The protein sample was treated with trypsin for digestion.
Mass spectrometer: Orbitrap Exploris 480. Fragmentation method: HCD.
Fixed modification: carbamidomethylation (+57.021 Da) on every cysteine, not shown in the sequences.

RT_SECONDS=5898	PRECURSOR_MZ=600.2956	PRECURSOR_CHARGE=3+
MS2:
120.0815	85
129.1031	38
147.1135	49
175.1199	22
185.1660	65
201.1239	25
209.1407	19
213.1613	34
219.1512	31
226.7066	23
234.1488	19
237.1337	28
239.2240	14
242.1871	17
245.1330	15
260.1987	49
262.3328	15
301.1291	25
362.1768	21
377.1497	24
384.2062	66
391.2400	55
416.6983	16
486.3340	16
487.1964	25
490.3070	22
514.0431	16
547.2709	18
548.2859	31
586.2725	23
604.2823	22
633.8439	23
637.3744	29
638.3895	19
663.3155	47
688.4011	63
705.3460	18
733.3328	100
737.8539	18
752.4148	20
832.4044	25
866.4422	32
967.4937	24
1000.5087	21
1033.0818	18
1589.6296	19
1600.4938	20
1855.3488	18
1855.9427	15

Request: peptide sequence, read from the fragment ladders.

Precursor m/z = 600.2956, charge = 3+, neutral mass = 1797.865 Da.

y-ion ladder, read starting at the C-terminus, from H2O plus a proton (19.018):
y1 147.1135: +128.0957 = K
y2 260.1987: +113.0852 = L/I
y3 391.2400: +131.0413 = M
y4 490.3070: +99.0670 = V
y5 637.3744: +147.0674 = F
y6 752.4148: +115.0404 = D
y7 866.4422: +114.0274 = N
y8 967.4937: +101.0515 = T
From: last y ion; to: whole peptide (MH+); difference: 831.38 = a stretch of undetermined residues

From a start of one proton (1.007), the b ions read from the N-terminal end:
b 384.2062: +383.1989 = a stretch of undetermined residues
b 547.2709: +163.0647 = Y
b 604.2823: +57.0114 = G
b 733.3328: +129.0505 = E
b 832.4044: +99.0716 = V

The steps fix <383.1989>YGEVTNDFVMLK, where a mass stands for residues that they leave open. Leu and Ile weigh the same, so both are written L.

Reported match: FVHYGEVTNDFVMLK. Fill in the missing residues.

Gap 383.1989 -> FVH (383.196)
Calculated mass 1797.876 Da; observed 1797.865 Da.

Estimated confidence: fairly high, 90%
Fragment ions: 147.1135 = y1 | 260.1987 = y2 | 391.2400 = y3 | 490.3070 = y4 | 637.3744 = y5 | 752.4148 = y6 | 866.4422 = y7 | 967.4937 = y8 | 384.2062 = b3 | 547.2709 = b4 | 604.2823 = b5 | 733.3328 = b6 | 832.4044 = b7 | 416.6983 = b7++ | 129.1031 = y1-H2O | 242.1871 = y2-H2O | 586.2725 = b5-H2O | 219.1512 = a2 | 201.1239 = internal-VT | 209.1407 = internal-VH-CO | 237.1337 = internal-VH | 245.1330 = internal-ML | 301.1291 = internal-HY | 377.1497 = internal-NDF | 487.1964 = internal-HYGE | 120.0815 = Imm-F